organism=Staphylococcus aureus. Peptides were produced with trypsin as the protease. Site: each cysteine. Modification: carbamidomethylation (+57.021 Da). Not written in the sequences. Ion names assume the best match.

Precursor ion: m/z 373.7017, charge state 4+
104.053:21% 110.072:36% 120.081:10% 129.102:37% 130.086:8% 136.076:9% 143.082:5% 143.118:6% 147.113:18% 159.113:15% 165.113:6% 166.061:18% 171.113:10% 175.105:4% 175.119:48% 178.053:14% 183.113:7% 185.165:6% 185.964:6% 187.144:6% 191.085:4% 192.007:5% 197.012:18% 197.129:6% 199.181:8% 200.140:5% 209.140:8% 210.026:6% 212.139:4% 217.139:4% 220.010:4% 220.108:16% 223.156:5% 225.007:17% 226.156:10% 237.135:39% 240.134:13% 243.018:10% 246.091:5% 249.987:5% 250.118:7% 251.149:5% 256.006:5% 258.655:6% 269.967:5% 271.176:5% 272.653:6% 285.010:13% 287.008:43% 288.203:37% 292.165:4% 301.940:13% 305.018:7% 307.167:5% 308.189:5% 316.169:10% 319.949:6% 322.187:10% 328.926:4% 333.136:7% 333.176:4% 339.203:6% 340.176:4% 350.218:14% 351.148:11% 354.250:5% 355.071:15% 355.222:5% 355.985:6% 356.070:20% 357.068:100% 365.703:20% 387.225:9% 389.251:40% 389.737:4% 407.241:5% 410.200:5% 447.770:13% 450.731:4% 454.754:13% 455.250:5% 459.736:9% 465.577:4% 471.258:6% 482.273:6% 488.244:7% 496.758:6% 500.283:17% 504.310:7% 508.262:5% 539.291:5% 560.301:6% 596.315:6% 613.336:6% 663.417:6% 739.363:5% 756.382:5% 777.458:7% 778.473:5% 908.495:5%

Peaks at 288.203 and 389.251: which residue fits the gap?
For a gap of 101.048, the match is threonine (T), with residue mass 101.048.

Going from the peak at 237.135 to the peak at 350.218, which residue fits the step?
The match is leucine or isoleucine (L/I): gap 113.083, residue mass 113.084.

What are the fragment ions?
175.119 -> y_1, 288.203 -> y_2, 389.251 -> y_3, 237.135 -> b_2, 350.218 -> b_3, 322.187 -> b_6^2, 365.703 -> b_7^2, 459.736 -> b_9^2, 488.244 -> b_10^2, 271.176 -> y_2-NH3, 500.283 -> y_4-NH3, 613.336 -> y_6-H2O, 450.731 -> b_9-H2O^2, 209.140 -> a_2, 246.091 -> MGG internal, 407.241 -> HLVG internal, 104.053 -> immonium M, 110.072 -> immonium H

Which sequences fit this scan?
{"VHLVGHSMGGQTIR": "99%"}

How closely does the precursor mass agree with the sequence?
The m/z calculates to 373.7017, so the error is +0.1 ppm.

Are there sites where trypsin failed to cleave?
No.

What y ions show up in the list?
y1, y2 and y3.